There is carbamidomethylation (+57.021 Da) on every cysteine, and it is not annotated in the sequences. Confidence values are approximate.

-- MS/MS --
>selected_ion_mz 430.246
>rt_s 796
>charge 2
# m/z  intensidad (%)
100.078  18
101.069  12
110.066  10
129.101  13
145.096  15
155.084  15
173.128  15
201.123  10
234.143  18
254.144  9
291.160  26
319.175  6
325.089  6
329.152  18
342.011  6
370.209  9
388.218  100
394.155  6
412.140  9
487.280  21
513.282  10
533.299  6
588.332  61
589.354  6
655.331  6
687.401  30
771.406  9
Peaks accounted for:
- 234.143: y2 +SK
- 291.160: y3 +G
- 388.218: y4 +P
- 487.280: y5 +V
- 588.332: y6 +T
- 687.401: y7 +V
- 129.101: y1-H2O
- 370.209: y4-H2O
- 771.406: y8-NH3
- 155.084: b2-H2O
- 254.144: b3-H2O
- 145.096: a2
- 173.128: TV-CO internal
- 201.123: TV internal
Sequence: ATVTVPGSK
Estimated confidence: very high
Formula: C37H66N10O13 | Explained intensity: 75% | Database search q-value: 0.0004 | Precursor neutral mass: 858.477 Da | Order not fixed by the main ion series: A1-T2, S8-K9

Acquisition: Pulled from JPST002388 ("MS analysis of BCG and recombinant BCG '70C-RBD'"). Sample details: organism: Mycobacterium bovis BCG; medium: Sauton medium; extract: SDS-PAGE gel band, in-gel trypsin digest. Peptides were produced with trypsin as the protease. The instrument in this experiment was TripleTOF 5600.